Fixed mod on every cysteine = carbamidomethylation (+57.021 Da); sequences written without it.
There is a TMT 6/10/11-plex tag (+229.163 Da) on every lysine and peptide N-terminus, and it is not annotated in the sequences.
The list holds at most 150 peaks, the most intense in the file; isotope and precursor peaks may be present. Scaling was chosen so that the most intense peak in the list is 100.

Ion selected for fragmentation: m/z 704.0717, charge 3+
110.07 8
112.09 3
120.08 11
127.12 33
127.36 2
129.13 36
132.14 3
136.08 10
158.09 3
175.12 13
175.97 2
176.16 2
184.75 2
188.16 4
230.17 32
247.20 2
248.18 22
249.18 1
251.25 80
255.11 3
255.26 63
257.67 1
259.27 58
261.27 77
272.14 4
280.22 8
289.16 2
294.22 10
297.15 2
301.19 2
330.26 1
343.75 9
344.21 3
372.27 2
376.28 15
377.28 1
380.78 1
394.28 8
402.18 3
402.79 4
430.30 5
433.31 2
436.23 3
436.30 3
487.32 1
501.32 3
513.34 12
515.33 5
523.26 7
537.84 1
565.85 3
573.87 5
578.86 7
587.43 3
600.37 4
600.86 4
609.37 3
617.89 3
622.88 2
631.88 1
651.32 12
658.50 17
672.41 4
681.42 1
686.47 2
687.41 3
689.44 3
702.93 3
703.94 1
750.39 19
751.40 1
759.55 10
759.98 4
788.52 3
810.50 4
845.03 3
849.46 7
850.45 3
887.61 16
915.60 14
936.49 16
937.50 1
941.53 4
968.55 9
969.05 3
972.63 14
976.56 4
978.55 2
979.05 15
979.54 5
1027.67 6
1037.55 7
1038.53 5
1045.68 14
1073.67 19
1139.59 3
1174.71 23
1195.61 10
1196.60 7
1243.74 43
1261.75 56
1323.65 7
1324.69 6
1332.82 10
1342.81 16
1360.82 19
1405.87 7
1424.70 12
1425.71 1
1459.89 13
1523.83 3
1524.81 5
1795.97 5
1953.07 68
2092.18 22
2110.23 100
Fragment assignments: [(1261.75, "b8"), (1243.74, "b8-H2O"), (129.13, "reporter ion"), (127.12, "reporter ion"), (230.17, "whole tag"), (1174.71, "b7"), (1360.82, "b9"), (1073.67, "b6"), (750.39, "y6"), (658.50, "a2"), (1342.81, "b9-H2O"), (936.49, "y8"), (887.61, "a4"), (972.63, "b5"), (1045.68, "a6"), (915.60, "b4"), (1459.89, "b10"), (175.12, "y1"), (651.32, "y5"), (1424.70, "y13"), (120.08, "immonium F"), (294.22, "b1(2+)"), (1195.61, "y11"), (759.55, "a3"), (968.55, "b14(2+)"), (343.75, "b2(2+)"), (394.28, "b3(2+)"), (1037.55, "y9"), (849.46, "y7"), (523.26, "y4"), (578.86, "b7-H2O(2+)"), (1323.65, "y12"), (272.14, "y2-NH3"), (672.41, "b9-NH3(2+)"), (436.23, "y3"), (587.43, "b1"), (969.05, "b14(2+)+i"), (158.09, "y1-NH3"), (112.09, "immonium R-NH3"), (289.16, "y2"), (622.88, "b8-NH3(2+)"), (1425.71, "y13+i"), (751.40, "y6+i"), (937.50, "y8+i")]
Best candidate: KVTQGTTSVVQSFNR
Assignment confidence: 0.99
Intensity explained: 44%
Bond coverage: 14 of 14
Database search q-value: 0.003
Stretches of unproven order: none

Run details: Sample: Mus musculus. Sample conditions: material: small intestinal organoids. Enzyme: trypsin. Data acquired on Orbitrap Exploris 480.